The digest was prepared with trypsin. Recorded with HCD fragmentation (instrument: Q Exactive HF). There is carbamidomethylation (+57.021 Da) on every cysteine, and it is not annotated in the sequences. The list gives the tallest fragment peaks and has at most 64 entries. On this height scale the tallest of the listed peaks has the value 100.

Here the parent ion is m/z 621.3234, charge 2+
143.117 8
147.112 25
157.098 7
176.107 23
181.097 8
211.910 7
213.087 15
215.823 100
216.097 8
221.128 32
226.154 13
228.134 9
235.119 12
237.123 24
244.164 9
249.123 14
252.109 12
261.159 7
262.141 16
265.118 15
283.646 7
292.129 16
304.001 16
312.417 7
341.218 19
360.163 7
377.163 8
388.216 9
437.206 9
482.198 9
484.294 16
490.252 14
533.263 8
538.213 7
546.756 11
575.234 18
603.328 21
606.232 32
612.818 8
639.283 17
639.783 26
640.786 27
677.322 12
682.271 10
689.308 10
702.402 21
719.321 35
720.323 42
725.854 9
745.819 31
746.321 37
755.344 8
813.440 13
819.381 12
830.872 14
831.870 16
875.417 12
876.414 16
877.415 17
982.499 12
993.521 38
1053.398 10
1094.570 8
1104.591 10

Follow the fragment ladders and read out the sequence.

The 2+ precursor ion, m/z 621.3234, has neutral mass 1240.632 Da.

The y ions, taken from the C-terminus, build up from water plus a proton (19.018):
y1 147.112: +128.094 = K
y2 262.141: +115.029 = D
y3 377.163: +115.022 = D
y4 490.252: +113.089 = L/I
y5 603.328: +113.076 = L/I
y6 702.402: +99.074 = V
y8 993.521: +291.119 = a gap that could be Q + Y
y9 1094.570: +101.049 = T
Interval from the last y ion to the full peptide (MH+): 147.07 = F

Partial sequence: FT[291.119]VLLDDK. Each L may be isoleucine.

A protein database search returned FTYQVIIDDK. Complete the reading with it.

Gap 291.119 -> YQ (291.122)
Whole peptide: calculated 1240.634 Da, measured 1240.632.

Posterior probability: 0.99
Fragment annotation:
y8: 993.521
a2: 221.128
y1: 147.112
y5: 603.328
y6: 702.402
int QVI: 341.218
y2: 262.141
y4: 490.252
b2: 249.123
y7-NH3: 813.440
y9: 1094.570
parent-NH3++: 612.818
y3: 377.163